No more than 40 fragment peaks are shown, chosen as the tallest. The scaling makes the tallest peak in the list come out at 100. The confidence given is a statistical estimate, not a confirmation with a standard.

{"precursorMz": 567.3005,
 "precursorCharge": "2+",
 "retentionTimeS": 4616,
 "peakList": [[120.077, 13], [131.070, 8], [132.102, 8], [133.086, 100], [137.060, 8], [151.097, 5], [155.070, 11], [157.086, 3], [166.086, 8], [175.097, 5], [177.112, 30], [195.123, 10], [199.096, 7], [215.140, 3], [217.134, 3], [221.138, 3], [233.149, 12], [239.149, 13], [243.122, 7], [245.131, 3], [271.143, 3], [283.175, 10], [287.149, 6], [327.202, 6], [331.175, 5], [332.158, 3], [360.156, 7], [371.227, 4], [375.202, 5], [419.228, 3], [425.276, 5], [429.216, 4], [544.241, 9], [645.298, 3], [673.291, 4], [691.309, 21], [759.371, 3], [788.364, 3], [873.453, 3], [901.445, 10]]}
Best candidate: FPSPFDPLTL
Match probability: 99%
Modified residues: none | Molecular formula: C56H80N10O15 | Calculated mass: 1132.5805 Da | Mass error: +5.3 ppm | Cleavages seen: 7 of 9 | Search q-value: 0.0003 | From protein: Zinc finger MYM-type protein 3 (ZMYM3, Q14202) | Stretches of unproven order: F1-P2, F5-D6
Fragment matches: b6 691.31 | y2 233.15 | b8 901.45 | PSPFD internal 544.24 | y1 132.10 | PFD internal 360.16 | y4-H2O 425.28 | b6-H2O 673.29 | b4 429.22 | b2 245.13 | b3 332.16 | y2-H2O 215.14 | a2 217.13 | a8 873.45 | b7 788.36

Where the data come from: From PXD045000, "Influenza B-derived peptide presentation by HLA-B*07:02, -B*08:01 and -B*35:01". Species: Homo sapiens. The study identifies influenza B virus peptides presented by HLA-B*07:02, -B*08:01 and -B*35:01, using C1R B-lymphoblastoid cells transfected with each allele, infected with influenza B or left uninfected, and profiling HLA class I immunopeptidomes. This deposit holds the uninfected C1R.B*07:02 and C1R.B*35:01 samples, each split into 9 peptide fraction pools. Sample details: strain: C1R.B*35:01; material: B-lymphoblastoid cells; genotype: transfected with HLA-B*35:01; treatment: uninfected; extract: HLA class I peptides immunopurified with W6/32 antibody; fraction: pool 1. Enzyme field: none; sample not digested. Which instrument? Q Exactive.